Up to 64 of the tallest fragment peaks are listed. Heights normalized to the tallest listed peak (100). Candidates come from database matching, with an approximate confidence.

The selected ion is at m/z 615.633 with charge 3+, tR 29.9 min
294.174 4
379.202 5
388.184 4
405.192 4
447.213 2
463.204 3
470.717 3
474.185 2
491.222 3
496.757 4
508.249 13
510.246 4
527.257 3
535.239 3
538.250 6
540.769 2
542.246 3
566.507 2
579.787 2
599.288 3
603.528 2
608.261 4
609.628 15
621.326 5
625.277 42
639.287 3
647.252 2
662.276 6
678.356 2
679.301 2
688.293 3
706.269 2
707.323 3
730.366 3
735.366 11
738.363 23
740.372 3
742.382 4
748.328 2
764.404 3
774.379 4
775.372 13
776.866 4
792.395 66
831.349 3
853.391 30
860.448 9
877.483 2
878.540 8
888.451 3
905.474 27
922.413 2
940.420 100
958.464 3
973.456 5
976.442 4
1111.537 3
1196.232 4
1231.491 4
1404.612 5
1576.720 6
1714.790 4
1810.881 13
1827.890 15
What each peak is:
294.17,y2
538.25,y4
625.28,y5
738.36,y6
853.39,y7
940.42,y8
470.72,y8^2+
527.26,y9^2+
379.20,b3
508.25,b4
621.33,b5
735.37,b6
792.40,b7
905.47,b8
496.76,b9^2+
608.26,y5-NH3
922.41,y8-H2O
1576.72,y14-H2O
1714.79,y15-NH3
491.22,b4-NH3
774.38,b7-H2O
775.37,b7-NH3
388.18,b7-NH3^2+
888.45,b8-NH3
764.40,a7
877.48,a8
609.63,prec-H2O^3+
Peptide call: LHQEINGLSDISDEFK - 99%
PTMs: none | Chemical formula: C80H125N21O29 | Calculated monoisotopic mass: 1843.8952 Da | Backbone bonds with an ion: 11 of 15 | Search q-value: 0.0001 | Measured neutral mass: 1843.877 Da | Termini: one end was not made by the enzyme | Residues whose order the peaks leave open: L1-Q3, D13-E14, F15-K16

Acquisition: Sample origin: Periconia digitata. Experimental condition: strain: Y3 (CNCM I-4278); material: mycelium. The proteins underwent trypsin digestion. Source instrument: timsTOF Pro.